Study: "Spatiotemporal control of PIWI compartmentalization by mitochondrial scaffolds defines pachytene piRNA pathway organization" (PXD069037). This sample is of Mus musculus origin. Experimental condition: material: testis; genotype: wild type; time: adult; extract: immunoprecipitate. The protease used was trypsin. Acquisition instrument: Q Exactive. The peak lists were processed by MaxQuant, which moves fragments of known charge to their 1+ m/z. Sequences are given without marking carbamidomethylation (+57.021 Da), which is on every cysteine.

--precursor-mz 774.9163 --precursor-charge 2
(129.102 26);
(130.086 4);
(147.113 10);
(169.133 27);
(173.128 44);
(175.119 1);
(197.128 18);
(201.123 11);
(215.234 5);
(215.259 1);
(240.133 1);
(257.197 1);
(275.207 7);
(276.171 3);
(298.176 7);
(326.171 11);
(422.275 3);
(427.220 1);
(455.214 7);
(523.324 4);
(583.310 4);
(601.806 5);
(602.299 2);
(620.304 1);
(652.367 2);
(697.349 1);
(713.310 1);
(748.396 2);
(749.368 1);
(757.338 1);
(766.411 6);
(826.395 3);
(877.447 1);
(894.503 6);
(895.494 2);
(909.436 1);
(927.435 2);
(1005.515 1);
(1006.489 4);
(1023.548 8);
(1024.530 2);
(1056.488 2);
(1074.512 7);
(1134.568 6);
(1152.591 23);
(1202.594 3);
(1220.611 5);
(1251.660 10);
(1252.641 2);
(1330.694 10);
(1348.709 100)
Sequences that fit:
- SLPVEEKNETFKK, 0.99
Calculated mass: 1547.8195 Da
Error: -1.0 ppm
Matched intensity: 87%
Bonds covered: 11 of 12
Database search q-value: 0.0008
Order not shown by the fragments: S1-L2
Fragment matches: 129.102 [y(1)-18], 130.086 [y(1)-17], 147.113 [y(1)], 169.133 [int(PV-28)], 173.128 [a(2)], 197.128 [int(PV)], 201.123 [b(2)], 257.197 [y(2)-18], 275.207 [y(2)], 276.171 [int(FK)], 298.176 [b(3)], 326.171 [int(PVE)], 422.275 [y(3)], 455.214 [int(PVEE)], 523.324 [y(4)], 583.310 [int(PVEEK)], 652.367 [y(5)], 697.349 [int(PVEEKN)], 748.396 [y(6)-18], 766.411 [y(6)], 894.503 [y(7)], 1023.548 [y(8)], 1134.568 [y(9)-18], 1152.591 [y(9)], 1251.660 [y(10)], 1330.694 [y(11)-18], 1348.709 [y(11)]